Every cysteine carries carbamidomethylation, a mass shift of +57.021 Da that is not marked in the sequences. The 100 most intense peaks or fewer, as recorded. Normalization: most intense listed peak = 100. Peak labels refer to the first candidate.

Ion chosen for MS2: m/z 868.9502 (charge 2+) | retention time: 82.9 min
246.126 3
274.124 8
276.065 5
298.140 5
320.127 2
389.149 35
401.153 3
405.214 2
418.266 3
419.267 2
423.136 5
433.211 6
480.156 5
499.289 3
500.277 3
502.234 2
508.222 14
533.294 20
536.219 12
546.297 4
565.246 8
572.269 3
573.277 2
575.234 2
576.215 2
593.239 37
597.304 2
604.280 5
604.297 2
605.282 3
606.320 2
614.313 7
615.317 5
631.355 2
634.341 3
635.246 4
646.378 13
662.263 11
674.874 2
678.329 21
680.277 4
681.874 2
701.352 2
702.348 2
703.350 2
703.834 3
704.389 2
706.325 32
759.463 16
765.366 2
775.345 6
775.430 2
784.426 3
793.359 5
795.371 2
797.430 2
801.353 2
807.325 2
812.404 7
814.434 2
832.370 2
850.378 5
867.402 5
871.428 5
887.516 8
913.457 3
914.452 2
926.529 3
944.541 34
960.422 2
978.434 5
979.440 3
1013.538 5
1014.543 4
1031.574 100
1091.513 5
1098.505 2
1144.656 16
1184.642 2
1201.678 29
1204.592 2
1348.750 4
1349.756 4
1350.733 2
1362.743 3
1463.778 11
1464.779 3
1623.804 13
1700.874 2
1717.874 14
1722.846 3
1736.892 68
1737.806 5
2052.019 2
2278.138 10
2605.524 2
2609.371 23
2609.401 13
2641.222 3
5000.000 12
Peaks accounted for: y4 = 418.27 | y5 +D = 533.29 | y6 +I = 646.38 | y7 +L = 759.46 | y8 +Q = 887.52 | y9 +G = 944.54 | y10 +S = 1031.57 | y11 +I = 1144.66 | y12 +G = 1201.68 | y13 +F = 1348.75 | y13^2+ = 674.87 | y14 +D = 1463.78 | y15 +C = 1623.80 | y15^2+ = 812.40 | b2 +LC = 274.12 | b3 +D = 389.15 | b4 +F = 536.22 | b5 +G = 593.24 | b6 +I = 706.33 | b7 +S = 793.36 | b8 +G = 850.38 | b9 +Q = 978.43 | b10 +L = 1091.51 | b11 +I = 1204.59 | y9-H2O = 926.53 | y12-NH3 = 1184.64 | b5-H2O = 575.23 | b7-H2O = 775.35 | b8-H2O = 832.37 | b9-H2O = 960.42 | a2 = 246.13 | a4 = 508.22 | a5 = 565.25 | a6 = 678.33 | a7 = 765.37 | parent = 1736.89 | CD internal = 276.07 | DFG internal = 320.13 | FGIS internal = 405.21 | CDF internal = 423.14 | DFGI internal = 433.21 | CDFG internal = 480.16 | y4 iso1 = 419.27 | b9 iso1 = 979.44 | y13 iso1 = 1349.76 | y14 iso1 = 1464.78
Best hit: LCDFGISGQLIDSIAK (confidence 0.99)
Formula: C76H125N19O25S
Calculated mass: 1735.8815 Da
Mass error: +2.5 ppm
Matched intensity: 73%
Backbone bonds with an ion: 12 of 15

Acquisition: Species sampled: Adineta vaga. Sample conditions: material: whole animal soluble protein extract. The protein sample was treated with trypsin for digestion. Acquired on timsTOF Pro.